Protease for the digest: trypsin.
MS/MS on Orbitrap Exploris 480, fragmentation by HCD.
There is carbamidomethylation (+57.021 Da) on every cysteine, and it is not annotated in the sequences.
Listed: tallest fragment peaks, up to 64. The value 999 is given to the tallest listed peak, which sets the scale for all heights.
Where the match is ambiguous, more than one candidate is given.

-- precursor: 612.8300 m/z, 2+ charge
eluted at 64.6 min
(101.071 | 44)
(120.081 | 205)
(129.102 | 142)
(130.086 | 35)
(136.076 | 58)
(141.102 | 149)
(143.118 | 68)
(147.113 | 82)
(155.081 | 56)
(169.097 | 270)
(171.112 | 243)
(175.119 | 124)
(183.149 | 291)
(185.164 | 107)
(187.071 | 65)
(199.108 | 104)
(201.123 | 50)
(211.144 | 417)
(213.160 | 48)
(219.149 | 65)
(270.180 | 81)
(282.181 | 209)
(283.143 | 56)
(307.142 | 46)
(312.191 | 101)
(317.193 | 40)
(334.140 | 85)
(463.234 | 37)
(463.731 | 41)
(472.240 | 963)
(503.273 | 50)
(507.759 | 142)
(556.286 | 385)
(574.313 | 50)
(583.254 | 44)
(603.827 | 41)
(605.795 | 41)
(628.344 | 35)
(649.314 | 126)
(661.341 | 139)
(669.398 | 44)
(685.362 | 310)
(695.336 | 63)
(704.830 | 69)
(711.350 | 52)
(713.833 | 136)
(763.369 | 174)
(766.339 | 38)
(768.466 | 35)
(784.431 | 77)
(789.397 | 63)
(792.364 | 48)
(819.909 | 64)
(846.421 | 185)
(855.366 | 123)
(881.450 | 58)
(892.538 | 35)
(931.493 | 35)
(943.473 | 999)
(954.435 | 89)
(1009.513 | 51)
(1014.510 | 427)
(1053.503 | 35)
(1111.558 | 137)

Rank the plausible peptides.
IPAPGQSAWAAR, 0.99

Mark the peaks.
immonium Q at 101.07 | internal-PA-CO at 141.10 | internal-PG at 155.08 | internal-PA at 169.10 | y1 at 175.12 | a2 at 183.15 | b2 at 211.14 | b3 at 282.18 | y3 at 317.19 | y9-H2O^2 at 463.23 | y9-NH3^2 at 463.73 | y9^2 at 472.24 | y4 at 503.27 | y10^2 at 507.76 | y11^2 at 556.29 | y5 at 574.31 | p-H2O^2 at 603.83 | y6 at 661.34 | y7 at 789.40 | y8 at 846.42 | y9 at 943.47 | y10 at 1014.51 | y11 at 1111.56
Another precursor seems to contribute: TPIVESGGSGAGLKEFCK/3 at m/z 612.98, with y1 at 147.11 | b2 at 199.11 | y2 at 307.14 | b3 at 312.19 | y4 at 583.25 | y5 at 711.35 | y7 at 881.45 | y9 at 1009.51